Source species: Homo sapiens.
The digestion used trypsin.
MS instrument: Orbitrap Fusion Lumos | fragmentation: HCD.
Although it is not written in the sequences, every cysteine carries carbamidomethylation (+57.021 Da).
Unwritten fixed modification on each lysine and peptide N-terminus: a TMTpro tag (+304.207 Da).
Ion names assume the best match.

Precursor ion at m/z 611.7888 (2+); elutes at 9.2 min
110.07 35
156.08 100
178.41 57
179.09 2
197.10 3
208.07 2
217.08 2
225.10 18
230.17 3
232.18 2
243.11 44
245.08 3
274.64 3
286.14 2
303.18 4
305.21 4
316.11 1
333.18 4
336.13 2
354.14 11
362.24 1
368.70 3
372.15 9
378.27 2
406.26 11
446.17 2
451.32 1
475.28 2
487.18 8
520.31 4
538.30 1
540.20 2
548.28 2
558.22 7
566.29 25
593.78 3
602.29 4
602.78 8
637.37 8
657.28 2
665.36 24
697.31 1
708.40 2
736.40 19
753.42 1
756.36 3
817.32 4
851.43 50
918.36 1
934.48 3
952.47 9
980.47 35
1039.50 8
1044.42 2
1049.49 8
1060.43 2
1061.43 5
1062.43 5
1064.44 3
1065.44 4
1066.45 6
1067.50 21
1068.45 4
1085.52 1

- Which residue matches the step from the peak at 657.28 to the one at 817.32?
  The difference is 160.04, which corresponds to cysteine (C) with carbamidomethylation, residue mass 160.03.

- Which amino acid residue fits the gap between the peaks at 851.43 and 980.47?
  Peak-to-peak difference 129.04; matches glutamate (E), residue mass 129.04.

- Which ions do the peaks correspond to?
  {"y1": 156.08, "y2": 243.11, "y3": 372.15, "y4": 487.18, "y5": 558.22, "y6": 657.28, "y7": 817.32, "b1": 406.26, "b2": 566.29, "b3": 665.36, "b4": 736.40, "b5": 851.43, "b6": 980.47, "b7": 1067.50, "y2-H2O": 225.10, "y3-H2O": 354.14, "y5-H2O": 540.20, "b2-H2O": 548.28, "b7-H2O": 1049.49, "a1": 378.27, "a2": 538.30, "a3": 637.37, "a4": 708.40, "a6": 952.47, "a7": 1039.50, "precursor-H2O 2+": 602.78, "internal-ES": 217.08, "internal-DE": 245.08, "internal-VAD": 286.14, "internal-ADE": 316.11, "internal-CVAD": 446.17, "imm H": 110.07, "intact tag": 305.21}

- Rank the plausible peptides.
  TCVADESH
Match confidence: firm, 99%